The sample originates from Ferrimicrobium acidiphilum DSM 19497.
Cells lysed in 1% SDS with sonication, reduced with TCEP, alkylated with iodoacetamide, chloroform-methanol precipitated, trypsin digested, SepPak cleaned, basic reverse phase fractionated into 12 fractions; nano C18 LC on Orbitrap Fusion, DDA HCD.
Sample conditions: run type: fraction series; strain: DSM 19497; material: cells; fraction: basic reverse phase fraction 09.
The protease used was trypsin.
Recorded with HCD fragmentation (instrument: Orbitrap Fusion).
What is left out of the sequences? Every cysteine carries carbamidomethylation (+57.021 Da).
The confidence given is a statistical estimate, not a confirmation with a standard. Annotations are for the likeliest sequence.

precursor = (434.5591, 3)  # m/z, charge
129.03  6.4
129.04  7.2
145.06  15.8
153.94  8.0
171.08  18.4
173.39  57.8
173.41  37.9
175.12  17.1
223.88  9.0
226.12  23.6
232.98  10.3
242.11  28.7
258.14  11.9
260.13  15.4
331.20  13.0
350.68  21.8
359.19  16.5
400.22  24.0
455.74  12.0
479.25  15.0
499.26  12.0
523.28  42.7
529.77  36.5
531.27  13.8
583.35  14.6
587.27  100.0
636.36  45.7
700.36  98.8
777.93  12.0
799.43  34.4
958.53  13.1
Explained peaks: 587.27 = y5, 700.36 = y6, 636.36 = y6-CH4SO, 523.28 = y5-CH4SO, 529.77 = y10^2, 799.43 = y7, 242.11 = internal TSA-H2O, 400.22 = y7^2, 226.12 = b3-H2O, 350.68 = y6^2, 175.12 = y1, 359.19 = internal VTSA, 145.06 = b2, 260.13 = internal TSA, 479.25 = y9^2, 258.14 = internal SAV
Top candidate: GSVTSAVLGM[Oxidation]AHR, probability 99%
Formula: C53H92N18O18S
Precursor mass error: -0.2 ppm
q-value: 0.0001
Species: Ferrimicrobium acidiphilum
Observed mass: 1300.655 Da
Order not fixed by the main ion series: G1-S2, S5-A6, G9-H12